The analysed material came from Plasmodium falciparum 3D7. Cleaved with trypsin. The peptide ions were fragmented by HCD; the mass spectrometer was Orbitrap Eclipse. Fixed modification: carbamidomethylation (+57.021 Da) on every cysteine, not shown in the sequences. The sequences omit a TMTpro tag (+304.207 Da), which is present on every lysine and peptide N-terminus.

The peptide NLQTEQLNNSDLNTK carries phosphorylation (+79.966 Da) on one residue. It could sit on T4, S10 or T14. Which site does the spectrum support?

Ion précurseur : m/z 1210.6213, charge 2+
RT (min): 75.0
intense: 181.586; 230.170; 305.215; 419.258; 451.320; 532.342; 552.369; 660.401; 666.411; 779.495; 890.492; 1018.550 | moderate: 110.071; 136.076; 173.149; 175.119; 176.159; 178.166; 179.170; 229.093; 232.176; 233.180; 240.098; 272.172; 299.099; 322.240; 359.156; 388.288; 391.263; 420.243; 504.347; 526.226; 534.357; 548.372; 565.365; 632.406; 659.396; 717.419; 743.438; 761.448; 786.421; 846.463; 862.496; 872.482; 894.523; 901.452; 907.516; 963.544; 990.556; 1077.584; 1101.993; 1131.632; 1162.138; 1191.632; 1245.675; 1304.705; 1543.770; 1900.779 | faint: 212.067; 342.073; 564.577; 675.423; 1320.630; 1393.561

The answer is S10, corresponding to NLQTEQLNNS[Phospho]DLNTK. Compatible with y2 at 552.369, y3 at 666.411 and y4 at 779.495: S10. Not compatible: T14. The signal assigned to b4 at 761.448, b5 at 890.492 and b6 at 1018.550 is compatible with S10 and not with T4.

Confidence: secure, 99%
Peak identities: 451.320: y1, 552.369: y2, 666.411: y3, 779.495: y4, 894.523: y5, 419.258: b1, 532.342: b2, 660.401: b3, 761.448: b4, 890.492: b5, 1018.550: b6, 1131.632: b7, 1245.675: b8, 534.357: y2-H2O, 963.544: y6-H3PO4, 1077.584: y7-H3PO4, 1191.632: y8-H3PO4, 1304.705: y9-H3PO4, 743.438: b4-H2O, 872.482: b5-H2O, 1543.770: b11-H3PO4, 391.263: a1, 504.347: a2, 632.406: a3, 862.496: a5, 990.556: a6, 229.093: internal NN, 359.156: internal QTE, 305.215: whole tag